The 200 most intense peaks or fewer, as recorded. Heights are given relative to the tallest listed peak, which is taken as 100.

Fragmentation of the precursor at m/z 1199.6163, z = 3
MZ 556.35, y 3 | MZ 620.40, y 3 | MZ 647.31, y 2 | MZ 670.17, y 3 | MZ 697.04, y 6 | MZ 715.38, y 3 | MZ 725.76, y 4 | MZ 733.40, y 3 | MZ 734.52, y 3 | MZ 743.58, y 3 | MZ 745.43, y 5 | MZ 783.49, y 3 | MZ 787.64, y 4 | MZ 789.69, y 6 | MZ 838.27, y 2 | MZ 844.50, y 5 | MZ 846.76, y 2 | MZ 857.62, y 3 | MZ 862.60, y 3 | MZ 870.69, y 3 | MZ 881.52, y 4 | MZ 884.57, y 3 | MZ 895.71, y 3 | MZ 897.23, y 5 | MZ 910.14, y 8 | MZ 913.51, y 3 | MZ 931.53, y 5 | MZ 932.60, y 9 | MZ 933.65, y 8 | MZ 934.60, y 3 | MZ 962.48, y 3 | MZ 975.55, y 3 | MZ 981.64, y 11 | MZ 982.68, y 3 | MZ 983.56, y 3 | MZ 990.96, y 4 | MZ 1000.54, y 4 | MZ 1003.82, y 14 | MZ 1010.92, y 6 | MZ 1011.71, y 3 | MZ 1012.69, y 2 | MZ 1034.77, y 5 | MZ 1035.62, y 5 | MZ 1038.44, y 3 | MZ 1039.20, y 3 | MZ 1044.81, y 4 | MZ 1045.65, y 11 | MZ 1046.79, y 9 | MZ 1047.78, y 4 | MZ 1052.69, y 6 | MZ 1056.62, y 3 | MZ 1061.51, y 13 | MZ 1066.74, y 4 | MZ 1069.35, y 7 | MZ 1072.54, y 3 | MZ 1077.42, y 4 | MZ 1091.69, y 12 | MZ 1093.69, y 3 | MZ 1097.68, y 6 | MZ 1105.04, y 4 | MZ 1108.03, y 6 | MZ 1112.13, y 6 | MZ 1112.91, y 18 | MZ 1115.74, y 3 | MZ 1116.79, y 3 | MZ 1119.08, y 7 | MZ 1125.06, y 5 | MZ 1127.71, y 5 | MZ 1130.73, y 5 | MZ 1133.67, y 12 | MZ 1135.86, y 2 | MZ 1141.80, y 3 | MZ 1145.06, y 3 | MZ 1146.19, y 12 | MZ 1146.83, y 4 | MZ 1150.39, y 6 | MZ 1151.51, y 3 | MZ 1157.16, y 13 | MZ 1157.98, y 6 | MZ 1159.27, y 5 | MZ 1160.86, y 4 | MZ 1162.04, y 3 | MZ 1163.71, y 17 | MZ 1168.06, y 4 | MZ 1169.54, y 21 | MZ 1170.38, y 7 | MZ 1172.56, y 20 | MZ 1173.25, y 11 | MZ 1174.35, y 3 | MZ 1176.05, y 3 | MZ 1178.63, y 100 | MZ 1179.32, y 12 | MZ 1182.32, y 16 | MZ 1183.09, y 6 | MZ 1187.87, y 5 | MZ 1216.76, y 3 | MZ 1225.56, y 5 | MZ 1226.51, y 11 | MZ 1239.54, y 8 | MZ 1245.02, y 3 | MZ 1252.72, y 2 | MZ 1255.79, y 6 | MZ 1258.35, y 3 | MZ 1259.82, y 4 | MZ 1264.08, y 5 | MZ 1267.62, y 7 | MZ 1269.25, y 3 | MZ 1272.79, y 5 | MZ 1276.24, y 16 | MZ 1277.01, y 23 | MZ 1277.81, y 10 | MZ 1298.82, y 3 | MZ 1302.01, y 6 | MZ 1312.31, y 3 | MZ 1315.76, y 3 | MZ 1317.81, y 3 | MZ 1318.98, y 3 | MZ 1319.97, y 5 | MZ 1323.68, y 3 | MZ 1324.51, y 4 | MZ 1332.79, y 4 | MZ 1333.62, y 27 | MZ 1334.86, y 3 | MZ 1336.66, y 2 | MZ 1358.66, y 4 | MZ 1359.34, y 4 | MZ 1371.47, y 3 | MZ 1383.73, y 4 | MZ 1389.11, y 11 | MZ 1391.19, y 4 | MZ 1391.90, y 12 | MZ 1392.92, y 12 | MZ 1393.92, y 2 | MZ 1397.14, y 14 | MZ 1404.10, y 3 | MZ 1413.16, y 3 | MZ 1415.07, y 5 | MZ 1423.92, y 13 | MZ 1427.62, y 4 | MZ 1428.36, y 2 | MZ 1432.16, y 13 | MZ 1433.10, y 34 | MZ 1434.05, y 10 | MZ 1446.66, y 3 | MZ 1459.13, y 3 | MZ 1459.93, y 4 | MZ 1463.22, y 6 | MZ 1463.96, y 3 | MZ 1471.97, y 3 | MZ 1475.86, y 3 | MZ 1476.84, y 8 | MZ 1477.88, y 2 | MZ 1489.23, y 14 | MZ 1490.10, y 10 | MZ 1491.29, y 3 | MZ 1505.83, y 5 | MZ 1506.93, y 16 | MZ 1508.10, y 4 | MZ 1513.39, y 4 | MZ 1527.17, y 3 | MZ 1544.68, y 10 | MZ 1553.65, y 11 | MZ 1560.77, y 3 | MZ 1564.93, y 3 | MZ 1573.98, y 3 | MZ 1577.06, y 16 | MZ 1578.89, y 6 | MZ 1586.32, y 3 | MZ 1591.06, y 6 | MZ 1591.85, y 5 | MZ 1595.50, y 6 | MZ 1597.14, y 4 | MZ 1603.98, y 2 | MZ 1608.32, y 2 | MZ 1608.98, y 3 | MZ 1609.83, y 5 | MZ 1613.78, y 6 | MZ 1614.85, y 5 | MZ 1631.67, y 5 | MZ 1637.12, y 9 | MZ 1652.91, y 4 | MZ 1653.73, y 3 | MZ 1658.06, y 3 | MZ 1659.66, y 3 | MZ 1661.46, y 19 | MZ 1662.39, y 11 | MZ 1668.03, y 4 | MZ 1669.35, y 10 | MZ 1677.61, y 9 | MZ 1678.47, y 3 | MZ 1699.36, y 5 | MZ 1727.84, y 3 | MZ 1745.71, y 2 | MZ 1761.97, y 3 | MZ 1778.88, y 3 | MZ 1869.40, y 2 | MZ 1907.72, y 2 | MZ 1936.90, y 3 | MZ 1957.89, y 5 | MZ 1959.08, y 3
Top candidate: M[Oxidation]KDTQLAQITLTDDSTGAIAN[Deamidated]PIHLSTAYKHPK
Confidence in the match: 35%
Other possibilities: M[Oxidation]KDTQLAQ[Deamidated]ITLTDDSTGAIANPIHLSTAYKHPK (confidence 15%); M[Oxidation]KDTQ[Deamidated]LAQITLTDDSTGAIANPIHLSTAYKHPK (confidence 5%); something else (confidence 45%)
Same sequence; the site is what is uncertain.
Neutral mass: 3595.827 Da
Assigned peaks, taking the likeliest candidate: 620.40 is b5+; 733.40 is b6+; 743.58 is y6+; 844.50 is y7+; 931.53 is y8+; 932.60 is b8+; 1045.65 is b9+; 1046.79 is b9+ 13C; 1061.51 is y20++; 1163.71 is y10-H2O+; 1169.54 is y22++; 1226.51 is y23++; 1259.82 is b11+; 1333.62 is y25++ or b25++; 1391.90 is y12+; 1392.92 is y12+ 13C; 1397.14 is y26++; 1423.92 is y27-H2O++; 1433.10 is y27++; 1475.86 is b13+; 1489.23 is y28++; 1506.93 is y13+; 1508.10 is y13+ 13C; 1544.68 is b29++ or y29-H2O++; 1553.65 is y29++; 1661.46 is y31++; 1677.61 is b31++; 1778.88 is b16+

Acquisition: Species: Staphylococcus aureus subsp. aureus str. Newman. Sample conditions: strain: Newman; material: cells; medium: chemically defined medium without methionine; treatment: methionine addition after methionine deprivation; dose: 10 mM methionine; time: 60 min after methionine addition; method: Orbitrap Elite, label-free. Digested with trypsin. Fragmentation: CID. Fragments were measured at unit resolution, so match them within 0.5 m/z.